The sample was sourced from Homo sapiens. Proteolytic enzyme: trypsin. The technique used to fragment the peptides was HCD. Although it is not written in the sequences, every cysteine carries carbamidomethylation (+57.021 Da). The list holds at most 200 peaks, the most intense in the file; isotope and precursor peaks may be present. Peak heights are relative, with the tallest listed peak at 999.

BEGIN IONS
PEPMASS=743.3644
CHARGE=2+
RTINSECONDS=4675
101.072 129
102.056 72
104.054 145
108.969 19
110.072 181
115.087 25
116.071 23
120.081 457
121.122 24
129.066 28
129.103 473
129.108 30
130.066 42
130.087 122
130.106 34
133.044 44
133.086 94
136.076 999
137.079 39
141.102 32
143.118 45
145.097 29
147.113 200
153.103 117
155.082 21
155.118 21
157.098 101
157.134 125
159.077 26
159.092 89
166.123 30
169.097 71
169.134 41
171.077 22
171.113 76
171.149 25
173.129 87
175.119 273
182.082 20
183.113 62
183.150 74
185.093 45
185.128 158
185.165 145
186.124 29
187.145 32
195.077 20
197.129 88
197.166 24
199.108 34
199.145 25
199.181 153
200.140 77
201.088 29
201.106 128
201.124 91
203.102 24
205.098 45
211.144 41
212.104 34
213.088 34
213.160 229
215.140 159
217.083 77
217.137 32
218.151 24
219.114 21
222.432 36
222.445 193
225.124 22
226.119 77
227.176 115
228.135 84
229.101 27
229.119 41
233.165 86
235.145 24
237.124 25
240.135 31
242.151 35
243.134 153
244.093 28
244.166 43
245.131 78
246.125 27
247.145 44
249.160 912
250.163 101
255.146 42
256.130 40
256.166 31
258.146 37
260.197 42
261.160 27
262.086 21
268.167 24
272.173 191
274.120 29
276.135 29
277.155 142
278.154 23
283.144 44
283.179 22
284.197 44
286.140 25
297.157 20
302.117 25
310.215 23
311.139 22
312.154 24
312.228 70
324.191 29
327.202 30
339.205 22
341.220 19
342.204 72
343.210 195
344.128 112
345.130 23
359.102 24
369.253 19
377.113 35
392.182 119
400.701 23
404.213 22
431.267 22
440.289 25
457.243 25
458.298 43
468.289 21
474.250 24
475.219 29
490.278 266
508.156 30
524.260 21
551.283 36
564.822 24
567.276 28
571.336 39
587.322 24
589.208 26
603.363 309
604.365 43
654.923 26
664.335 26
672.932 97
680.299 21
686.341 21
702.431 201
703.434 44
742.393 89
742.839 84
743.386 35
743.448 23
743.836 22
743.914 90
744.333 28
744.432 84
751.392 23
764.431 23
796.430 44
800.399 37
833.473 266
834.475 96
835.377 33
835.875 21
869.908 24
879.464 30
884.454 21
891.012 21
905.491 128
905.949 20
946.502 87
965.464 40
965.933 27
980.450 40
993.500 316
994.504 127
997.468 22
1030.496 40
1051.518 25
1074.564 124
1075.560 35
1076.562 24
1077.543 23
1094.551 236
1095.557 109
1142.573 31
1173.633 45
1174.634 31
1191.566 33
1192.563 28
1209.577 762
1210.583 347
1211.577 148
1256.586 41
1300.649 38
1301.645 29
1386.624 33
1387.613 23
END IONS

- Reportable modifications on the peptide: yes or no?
  No modification to report.

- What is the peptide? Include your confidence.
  {"YIDTCMVIFAPR": "confident"}

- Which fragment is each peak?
  104.05 -> imm. M, 120.08 -> imm. F, 133.04 -> imm. C(cam), 136.08 -> imm. Y, 137.08 -> imm. Y iso1, 141.10 -> AP-CO internal, 169.10 -> AP internal, 175.12 -> y1, 185.17 -> VI-CO internal, 201.12 -> ID-CO internal, 213.16 -> VI internal, 217.08 -> DT internal, 219.11 -> FA internal, 229.12 -> ID internal, 233.17 -> IF-CO internal, 249.16 -> a2, 250.16 -> a2 iso1, 255.15 -> y2-NH3, 261.16 -> IF internal, 262.09 -> TC internal, 272.17 -> y2, 277.16 -> b2, 343.21 -> y3, 359.10 -> DTC-H2O internal, 377.11 -> DTC internal, 392.18 -> b3, 431.27 -> VIFA internal, 475.22 -> b4-H2O, 490.28 -> y4, 508.16 -> DTCM internal, 603.36 -> y5, 604.37 -> y5 iso1, 702.43 -> y6, 703.43 -> y6 iso1, 833.47 -> y7, 834.48 -> y7 iso1, 993.50 -> y8, 994.50 -> y8 iso1, 1094.55 -> y9, 1095.56 -> y9 iso1, 1191.57 -> y10-H2O, 1192.56 -> y10-H2O iso1, 1209.58 -> y10, 1210.58 -> y10 iso1, 1211.58 -> y10 iso2